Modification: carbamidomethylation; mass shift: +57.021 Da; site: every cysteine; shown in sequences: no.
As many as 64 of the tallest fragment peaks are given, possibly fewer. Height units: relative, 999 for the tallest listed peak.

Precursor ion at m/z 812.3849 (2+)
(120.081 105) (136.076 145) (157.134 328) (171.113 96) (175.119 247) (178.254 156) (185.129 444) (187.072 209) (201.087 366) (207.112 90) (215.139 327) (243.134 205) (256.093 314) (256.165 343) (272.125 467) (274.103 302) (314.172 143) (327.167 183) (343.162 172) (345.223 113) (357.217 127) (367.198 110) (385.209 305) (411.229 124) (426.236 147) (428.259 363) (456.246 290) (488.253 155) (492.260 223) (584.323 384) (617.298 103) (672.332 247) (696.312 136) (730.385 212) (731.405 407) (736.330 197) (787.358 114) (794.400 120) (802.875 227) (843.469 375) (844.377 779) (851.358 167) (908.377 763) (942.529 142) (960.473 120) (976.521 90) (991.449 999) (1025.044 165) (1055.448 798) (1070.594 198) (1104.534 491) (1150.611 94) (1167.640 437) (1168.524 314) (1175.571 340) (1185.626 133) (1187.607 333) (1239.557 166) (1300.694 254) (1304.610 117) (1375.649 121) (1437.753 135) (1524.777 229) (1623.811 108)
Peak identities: 175.119 y1; 492.260 y4; 736.330 y6; 851.358 y7; 908.377 y8; 1055.448 y9; 1168.524 y10; 185.129 b2; 256.165 b3; 385.209 b4; 456.246 b5; 428.259 y4-CH4SO; 672.332 y6-CH4SO; 787.358 y7-CH4SO; 844.377 y8-CH4SO; 991.449 y9-CH4SO; 1104.534 y10-CH4SO; 1175.571 y11-CH4SO; 1304.610 y12-CH4SO; 1375.649 y13-CH4SO; 367.198 b4-H2O; 157.134 a2; 357.217 a4; 272.125 internal-AEA; 314.172 internal-LAE; 120.081 imm F
Proposed peptides:
1) ALAEALFGDEDAM[Oxidation]VR	99%
PTMs: oxidation on M13; Molecular formula: C69H110N18O25S; Monoisotopic mass: 1622.7610 Da; Mass error: -3.6 ppm; Explained intensity: 54%; Bond coverage: 10 of 14; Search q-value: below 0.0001; Observed mass: 1622.755 Da
Probably mixed in: ADSLPTGAVVSHINLNDGTVEGLR, charge 3, m/z 812.42; its peaks: 187.072 b2; 274.103 b3; 345.223 y3; 731.405 y7; 960.473 y9; 1187.607 y11; 1300.694 y12; 1437.753 y13; 1524.777 y14

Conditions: The sample analysed here came from Moorella thermoacetica ATCC 39073. The sample: strain: ATCC 39073. The protease here was trypsin. The peptide ions were fragmented by HCD; the mass spectrometer was Orbitrap Fusion Lumos.